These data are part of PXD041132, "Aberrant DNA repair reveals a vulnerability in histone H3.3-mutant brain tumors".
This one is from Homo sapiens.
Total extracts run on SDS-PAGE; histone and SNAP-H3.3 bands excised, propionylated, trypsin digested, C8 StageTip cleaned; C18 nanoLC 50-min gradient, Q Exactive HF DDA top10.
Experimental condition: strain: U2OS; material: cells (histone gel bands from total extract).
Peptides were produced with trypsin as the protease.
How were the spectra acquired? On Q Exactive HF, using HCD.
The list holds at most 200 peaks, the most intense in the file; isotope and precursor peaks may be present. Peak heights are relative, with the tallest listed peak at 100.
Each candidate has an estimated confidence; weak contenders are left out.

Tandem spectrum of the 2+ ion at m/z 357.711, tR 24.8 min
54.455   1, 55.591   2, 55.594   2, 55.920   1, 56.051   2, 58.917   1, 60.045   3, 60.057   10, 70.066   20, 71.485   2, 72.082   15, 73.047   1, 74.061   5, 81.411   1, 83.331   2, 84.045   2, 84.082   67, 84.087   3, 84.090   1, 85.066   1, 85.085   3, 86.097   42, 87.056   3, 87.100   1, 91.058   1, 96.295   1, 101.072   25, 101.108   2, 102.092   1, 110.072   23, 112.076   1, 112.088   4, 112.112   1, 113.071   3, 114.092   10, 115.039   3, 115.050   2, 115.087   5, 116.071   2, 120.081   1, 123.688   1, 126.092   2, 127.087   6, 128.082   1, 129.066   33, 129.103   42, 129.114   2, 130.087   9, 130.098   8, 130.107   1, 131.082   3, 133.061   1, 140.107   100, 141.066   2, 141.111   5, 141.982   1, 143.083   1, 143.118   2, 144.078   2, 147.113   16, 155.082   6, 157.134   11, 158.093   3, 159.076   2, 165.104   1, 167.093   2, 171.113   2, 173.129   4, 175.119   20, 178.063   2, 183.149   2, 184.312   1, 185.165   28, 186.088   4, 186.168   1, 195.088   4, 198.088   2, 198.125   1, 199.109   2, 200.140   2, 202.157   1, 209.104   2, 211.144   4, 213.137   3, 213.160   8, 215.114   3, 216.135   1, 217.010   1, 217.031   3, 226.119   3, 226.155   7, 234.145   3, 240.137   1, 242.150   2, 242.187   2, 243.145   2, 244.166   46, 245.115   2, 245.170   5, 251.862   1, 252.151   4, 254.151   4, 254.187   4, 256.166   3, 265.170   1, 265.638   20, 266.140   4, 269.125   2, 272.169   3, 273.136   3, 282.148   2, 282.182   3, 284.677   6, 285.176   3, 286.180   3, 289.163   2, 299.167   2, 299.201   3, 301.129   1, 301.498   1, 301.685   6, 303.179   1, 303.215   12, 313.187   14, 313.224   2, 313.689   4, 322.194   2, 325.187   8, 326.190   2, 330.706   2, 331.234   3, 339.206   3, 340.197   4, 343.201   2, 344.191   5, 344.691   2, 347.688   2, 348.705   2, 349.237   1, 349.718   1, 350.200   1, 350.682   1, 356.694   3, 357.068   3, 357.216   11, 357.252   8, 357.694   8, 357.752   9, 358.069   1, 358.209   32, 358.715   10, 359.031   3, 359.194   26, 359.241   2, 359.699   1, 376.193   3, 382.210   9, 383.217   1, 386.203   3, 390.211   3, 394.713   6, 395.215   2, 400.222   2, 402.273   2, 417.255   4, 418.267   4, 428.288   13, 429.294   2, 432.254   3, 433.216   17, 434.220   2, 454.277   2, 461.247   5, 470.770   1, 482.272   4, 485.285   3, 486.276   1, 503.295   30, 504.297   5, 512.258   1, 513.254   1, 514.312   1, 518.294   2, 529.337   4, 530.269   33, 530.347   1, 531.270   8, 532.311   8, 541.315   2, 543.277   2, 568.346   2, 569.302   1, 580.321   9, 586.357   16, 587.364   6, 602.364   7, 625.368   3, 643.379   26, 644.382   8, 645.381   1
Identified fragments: 70.066 (P immonium), 74.061 (T immonium), 84.082 (K-17 immonium), 101.072 (a2), 101.108 (K immonium), 129.066 (b2), 129.103 (y1-18), 130.087 (y1-17), 147.113 (y1), 158.093 (a3), 186.088 (b3), 226.155 (y2-18), 244.166 (y2), 245.170 (y2 M+1), 256.166 (y4-18^2), 265.170 (y4^2), 269.125 (b4-18), 284.677 (y5-18^2), 285.176 (y5-18^2 M+1), 313.187 (y6-18^2), 313.689 (y6-18^2 M+1), 322.194 (y6^2), 325.187 (internal GTK[+56.0262]-18), 326.190 (internal GTK[+56.0262]-18 M+1), 343.201 (internal GTK[+56.0262]), 348.705 (parent-18^2), 400.222 (internal GGTK[+56.0262]), 428.288 (y3), 429.294 (y3 M+1), 529.337 (y4), 568.346 (y5-18), 586.357 (y5), 587.364 (y5 M+1), 625.368 (y6-18), 643.379 (y6), 644.382 (y6 M+1), 645.381 (y6 M+2)
Likeliest peptide: AGGTK[+56.0262]PK (good)
Chemical formula: C31H55N9O10
Share of listed intensity explained: 33%
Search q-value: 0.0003
Protein match: Histone H1.2 (H1-2, P16403)
Protein's organism: Homo sapiens
Observed mass: 713.407 Da
Order not fixed by the main ion series: none